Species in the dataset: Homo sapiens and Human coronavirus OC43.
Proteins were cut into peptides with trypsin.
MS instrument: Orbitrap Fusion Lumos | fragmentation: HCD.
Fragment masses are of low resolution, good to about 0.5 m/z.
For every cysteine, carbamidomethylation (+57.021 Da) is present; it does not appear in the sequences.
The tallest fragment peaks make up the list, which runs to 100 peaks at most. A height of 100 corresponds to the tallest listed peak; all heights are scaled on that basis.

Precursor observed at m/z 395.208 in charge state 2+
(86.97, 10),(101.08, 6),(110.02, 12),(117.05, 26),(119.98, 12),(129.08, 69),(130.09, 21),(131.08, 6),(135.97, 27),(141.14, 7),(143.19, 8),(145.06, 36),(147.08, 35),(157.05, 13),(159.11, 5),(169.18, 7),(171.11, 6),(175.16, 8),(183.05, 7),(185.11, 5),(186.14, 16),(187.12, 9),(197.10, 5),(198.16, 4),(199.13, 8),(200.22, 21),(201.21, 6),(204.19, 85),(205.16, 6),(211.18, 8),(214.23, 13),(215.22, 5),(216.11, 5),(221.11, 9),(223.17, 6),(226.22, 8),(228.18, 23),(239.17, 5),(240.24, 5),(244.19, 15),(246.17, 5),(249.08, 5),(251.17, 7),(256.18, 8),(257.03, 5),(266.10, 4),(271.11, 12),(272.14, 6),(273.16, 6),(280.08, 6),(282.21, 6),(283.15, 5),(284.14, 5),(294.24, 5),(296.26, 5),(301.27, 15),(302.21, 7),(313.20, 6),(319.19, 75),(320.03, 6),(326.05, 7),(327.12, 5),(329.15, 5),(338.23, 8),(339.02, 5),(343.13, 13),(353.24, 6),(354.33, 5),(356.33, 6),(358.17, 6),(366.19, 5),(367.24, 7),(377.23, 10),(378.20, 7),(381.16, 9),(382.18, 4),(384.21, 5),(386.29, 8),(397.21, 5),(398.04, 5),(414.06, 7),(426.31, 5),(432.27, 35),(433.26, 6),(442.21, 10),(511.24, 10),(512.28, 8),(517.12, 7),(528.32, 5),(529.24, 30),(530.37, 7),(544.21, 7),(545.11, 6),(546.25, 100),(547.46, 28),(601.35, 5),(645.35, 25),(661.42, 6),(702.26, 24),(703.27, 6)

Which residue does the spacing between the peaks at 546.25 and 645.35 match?
The separation is 99.10, consistent with valine (V) at residue mass 99.07.

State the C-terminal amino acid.
Lysine (K).

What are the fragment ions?
147.08 (y1 +K), 204.19 (y2 +G), 319.19 (y3 +D), 432.27 (y4 +L), 546.25 (y5 +N), 645.35 (y6 +V), 702.26 (y7 +G), 145.06 (b2 +SG), 244.19 (b3 +V), 358.17 (b4 +N), 129.08 (y1-H2O), 186.14 (y2-H2O), 528.32 (y5-H2O), 529.24 (y5-NH3), 117.05 (a2), 216.11 (a3), 386.29 (prec-H2O++), 433.26 (y4 isotope), 530.37 (y5-NH3 isotope), 703.27 (y7 isotope)

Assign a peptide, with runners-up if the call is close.
SGVNLDGK (very high, 99%)

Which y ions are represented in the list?
y1, y2, y3, y4, y5, y6 and y7.

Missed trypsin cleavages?
No, none.

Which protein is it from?
Monofunctional C1-tetrahydrofolate synthase, mitochondrial (MTHFD1L, Q6UB35, Homo sapiens), residues 214 to 221.

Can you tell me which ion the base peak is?
m/z 546.25 is assigned as y5, that is, the last 5 residues (NLDGK), charge 1+.